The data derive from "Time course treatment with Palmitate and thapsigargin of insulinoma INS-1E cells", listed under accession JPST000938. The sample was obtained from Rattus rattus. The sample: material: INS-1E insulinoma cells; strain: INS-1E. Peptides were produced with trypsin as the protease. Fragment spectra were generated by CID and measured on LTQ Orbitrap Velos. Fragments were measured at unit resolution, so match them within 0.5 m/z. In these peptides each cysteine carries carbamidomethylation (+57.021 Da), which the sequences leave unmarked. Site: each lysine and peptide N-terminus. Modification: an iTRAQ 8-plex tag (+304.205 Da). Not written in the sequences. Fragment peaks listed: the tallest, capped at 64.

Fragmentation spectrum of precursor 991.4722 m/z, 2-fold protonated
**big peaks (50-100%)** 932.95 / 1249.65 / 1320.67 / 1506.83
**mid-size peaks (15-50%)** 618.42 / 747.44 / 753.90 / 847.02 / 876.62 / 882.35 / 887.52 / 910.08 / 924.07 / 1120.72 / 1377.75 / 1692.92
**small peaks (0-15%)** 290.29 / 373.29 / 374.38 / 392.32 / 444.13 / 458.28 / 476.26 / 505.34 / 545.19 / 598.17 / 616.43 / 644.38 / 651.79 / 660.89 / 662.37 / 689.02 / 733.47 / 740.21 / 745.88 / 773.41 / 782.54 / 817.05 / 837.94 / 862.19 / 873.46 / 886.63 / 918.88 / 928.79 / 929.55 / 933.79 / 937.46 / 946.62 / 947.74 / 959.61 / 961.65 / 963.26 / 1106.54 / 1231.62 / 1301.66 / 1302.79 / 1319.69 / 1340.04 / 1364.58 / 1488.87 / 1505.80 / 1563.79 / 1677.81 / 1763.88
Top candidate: SLLEEDEEAGEGEATV, 0.99
Molecular formula: C75[13C]7H132N19[15N]O36
Calculated monoisotopic mass: 1980.9318 Da
Mass error: -1.0 ppm
Bond coverage: 13 of 15
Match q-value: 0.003
Protein match: BRISC and BRCA1-A complex member 1 (Babam1, Q5XIJ6)
Protein positions: 319-334
Order taken from the database: D6-E7, T15-V16
Interpreted peaks: 290.29 -> y3, 392.32 -> b1, 458.28 -> y5-H2O, 476.26 -> y5, 505.34 -> b2, 618.42 -> b3, 644.38 -> y7-H2O, 662.37 -> y7, 733.47 -> y8, 747.44 -> b4, 876.62 -> b5, 1106.54 -> y11, 1120.72 -> b7, 1231.62 -> b8-H2O, 1249.65 -> b8, 1302.79 -> b9-H2O, 1320.67 -> b9, 1364.58 -> y13, 1377.75 -> b10, 1488.87 -> b11-H2O, 1506.83 -> b11, 1563.79 -> b12, 1692.92 -> b13, 1763.88 -> b14